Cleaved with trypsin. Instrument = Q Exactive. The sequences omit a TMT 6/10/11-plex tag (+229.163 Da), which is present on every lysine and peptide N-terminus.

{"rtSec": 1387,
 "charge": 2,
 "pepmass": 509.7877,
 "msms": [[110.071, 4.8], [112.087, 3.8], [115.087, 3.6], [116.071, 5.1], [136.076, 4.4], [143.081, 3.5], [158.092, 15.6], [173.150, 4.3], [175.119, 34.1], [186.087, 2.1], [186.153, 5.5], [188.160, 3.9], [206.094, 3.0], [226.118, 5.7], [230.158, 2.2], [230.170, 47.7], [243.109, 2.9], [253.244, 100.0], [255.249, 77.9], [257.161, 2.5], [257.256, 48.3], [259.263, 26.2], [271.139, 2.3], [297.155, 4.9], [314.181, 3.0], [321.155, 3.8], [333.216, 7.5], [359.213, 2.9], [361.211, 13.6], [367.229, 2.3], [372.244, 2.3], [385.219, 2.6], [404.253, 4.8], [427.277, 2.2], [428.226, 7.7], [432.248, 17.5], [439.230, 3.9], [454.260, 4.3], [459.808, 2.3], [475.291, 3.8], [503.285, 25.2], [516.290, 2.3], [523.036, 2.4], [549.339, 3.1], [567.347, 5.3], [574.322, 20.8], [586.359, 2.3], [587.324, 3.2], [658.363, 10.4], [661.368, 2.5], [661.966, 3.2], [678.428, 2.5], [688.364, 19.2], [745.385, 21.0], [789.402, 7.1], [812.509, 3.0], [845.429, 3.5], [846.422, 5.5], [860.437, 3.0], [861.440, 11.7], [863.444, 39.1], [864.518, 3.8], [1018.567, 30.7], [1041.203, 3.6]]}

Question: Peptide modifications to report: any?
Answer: The answer is no.

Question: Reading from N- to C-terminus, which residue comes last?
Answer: Arginine, i.e. R.

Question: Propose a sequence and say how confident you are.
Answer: MAAANGVR (prob. 0.99)

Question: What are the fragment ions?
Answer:
* 112.087 = Imm-R-NH3
* 158.092 = y1-NH3
* 175.119 = y1
* 230.170 = whole tag
* 243.109 = int ANG
* 257.161 = y2-NH3
* 271.139 = int NGV
* 314.181 = y3-NH3
* 333.216 = a1
* 361.211 = b1
* 404.253 = a2
* 428.226 = y4-NH3
* 432.248 = b2
* 475.291 = a3
* 503.285 = b3
* 516.290 = y5
* 574.322 = b4
* 587.324 = y6
* 658.363 = y7
* 688.364 = b5
* 745.385 = b6
* 1018.567 = p

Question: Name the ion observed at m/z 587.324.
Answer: Peak m/z 587.324 -> y6: the last 6 residues (AANGVR), charge 1+.

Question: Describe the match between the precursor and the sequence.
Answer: We calculate m/z 509.7869, so the error is +1.6 ppm.